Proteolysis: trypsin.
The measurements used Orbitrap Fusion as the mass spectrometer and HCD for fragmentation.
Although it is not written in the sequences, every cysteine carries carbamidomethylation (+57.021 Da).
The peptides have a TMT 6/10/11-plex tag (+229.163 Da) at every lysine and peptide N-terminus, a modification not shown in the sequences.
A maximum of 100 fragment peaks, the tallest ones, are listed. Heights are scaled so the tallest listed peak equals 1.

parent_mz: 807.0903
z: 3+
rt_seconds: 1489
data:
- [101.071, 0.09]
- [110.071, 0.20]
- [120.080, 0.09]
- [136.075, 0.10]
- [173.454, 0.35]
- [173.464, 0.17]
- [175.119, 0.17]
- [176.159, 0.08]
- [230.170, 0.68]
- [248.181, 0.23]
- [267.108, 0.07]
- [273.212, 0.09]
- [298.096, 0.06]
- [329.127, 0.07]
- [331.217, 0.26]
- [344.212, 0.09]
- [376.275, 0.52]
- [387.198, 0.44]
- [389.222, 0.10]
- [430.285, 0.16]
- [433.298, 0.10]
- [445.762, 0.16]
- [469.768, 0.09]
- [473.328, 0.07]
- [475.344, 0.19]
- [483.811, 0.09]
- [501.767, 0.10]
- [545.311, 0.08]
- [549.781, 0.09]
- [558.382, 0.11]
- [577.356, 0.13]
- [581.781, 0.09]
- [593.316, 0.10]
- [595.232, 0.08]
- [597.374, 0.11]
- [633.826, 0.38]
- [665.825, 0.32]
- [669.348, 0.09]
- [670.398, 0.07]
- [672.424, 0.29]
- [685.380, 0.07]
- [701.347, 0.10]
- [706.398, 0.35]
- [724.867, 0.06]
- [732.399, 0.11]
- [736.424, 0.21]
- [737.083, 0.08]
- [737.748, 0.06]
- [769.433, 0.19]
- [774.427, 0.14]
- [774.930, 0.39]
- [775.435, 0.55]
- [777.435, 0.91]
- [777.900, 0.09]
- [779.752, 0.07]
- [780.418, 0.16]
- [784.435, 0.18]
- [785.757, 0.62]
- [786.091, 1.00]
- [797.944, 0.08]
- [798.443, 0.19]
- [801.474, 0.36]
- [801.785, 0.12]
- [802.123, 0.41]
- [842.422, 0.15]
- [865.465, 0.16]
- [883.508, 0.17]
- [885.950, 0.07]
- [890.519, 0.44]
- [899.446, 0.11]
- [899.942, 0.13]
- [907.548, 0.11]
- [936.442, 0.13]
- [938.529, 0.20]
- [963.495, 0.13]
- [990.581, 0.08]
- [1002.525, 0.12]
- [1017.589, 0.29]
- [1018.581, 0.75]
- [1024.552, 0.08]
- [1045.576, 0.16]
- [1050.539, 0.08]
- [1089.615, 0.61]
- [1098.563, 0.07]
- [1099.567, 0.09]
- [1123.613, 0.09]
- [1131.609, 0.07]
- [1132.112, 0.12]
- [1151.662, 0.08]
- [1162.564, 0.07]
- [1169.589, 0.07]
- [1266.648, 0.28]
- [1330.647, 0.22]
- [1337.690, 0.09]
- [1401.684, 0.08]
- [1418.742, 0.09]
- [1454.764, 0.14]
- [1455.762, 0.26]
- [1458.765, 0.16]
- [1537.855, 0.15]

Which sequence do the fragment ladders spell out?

The precursor ion (m/z 807.0903, charge 3+) has a neutral mass of 2418.249 Da.

y-ion ladder, read starting at the C-terminus, from H2O plus a proton (19.018):
y1 376.275: +357.257 = K(+229.16)
y2 475.344: +99.069 = V
y4 736.424: +261.080 = a mass that would fit C(+57.02) + T, or M(+15.99) + N
y5 865.465: +129.041 = E
y6 1002.525: +137.060 = H
y7 1162.564: +160.039 = C(+57.02)
y9 1330.647: +168.083 = a mass that would fit A + P
y10 1401.684: +71.037 = A
MH+ exceeds the last y ion by 1017.57, corresponding to an unread stretch

Start at 1.007 (a proton) and follow the b series from the N-terminus:
b1 331.217: +330.210 = T with the terminal +229.16
b2 430.285: +99.068 = V
b3 577.356: +147.071 = F
b4 706.398: +129.042 = E
b5 777.435: +71.037 = A
b6 890.519: +113.084 = L/I
b7 1018.581: +128.062 = Q
b8 1089.615: +71.034 = A

What the steps support is TVFEALQA[168.083 Da]CHE[261.080 Da]VK; they leave the rest open. L stands for leucine or isoleucine, which have the same mass.

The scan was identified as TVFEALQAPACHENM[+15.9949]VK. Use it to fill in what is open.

168.083 Da is PA, whose residues add up to 168.090.
261.080 Da is NM[+15.9949], whose residues add up to 261.078.
Peptide mass: 2418.244 Da (calculated).

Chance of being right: 0.99
Ions assigned:
- 101.071: imm(Q)
- 110.071: imm(H)
- 120.080: imm(F)
- 230.170: tag ion
- 329.127: internal PAC
- 331.217: b1+
- 376.275: y1+
- 430.285: b2+
- 469.768: y6-CH4SO++
- 475.344: y2+
- 501.767: y6++
- 549.781: y7-CH4SO++
- 558.382: y3-CH4SO+
- 577.356: b3+
- 581.781: y7++
- 595.232: internal PACHE
- 633.826: y9-CH4SO++
- 665.825: y9++
- 669.348: y10-CH4SO++
- 672.424: y4-CH4SO+
- 701.347: y10++
- 706.398: b4+
- 736.424: y4+
- 777.435: b5+
- 777.900: b12++
- 785.757: precursor-CH4SO+++
- 786.091: precursor-CH4SO+++ isotope
- 842.422: b13++
- 865.465: y5+
- 890.519: b6+
- 899.446: b14++
- 899.942: b14++ isotope
- 938.529: y6-CH4SO+
- 990.581: a7+
- 1002.525: y6+
- 1018.581: b7+
- 1089.615: b8+
- 1098.563: y7-CH4SO+
- 1162.564: y7+
- 1169.589: y8-CH4SO+
- 1266.648: y9-CH4SO+
- 1330.647: y9+
- 1337.690: y10-CH4SO+
- 1401.684: y10+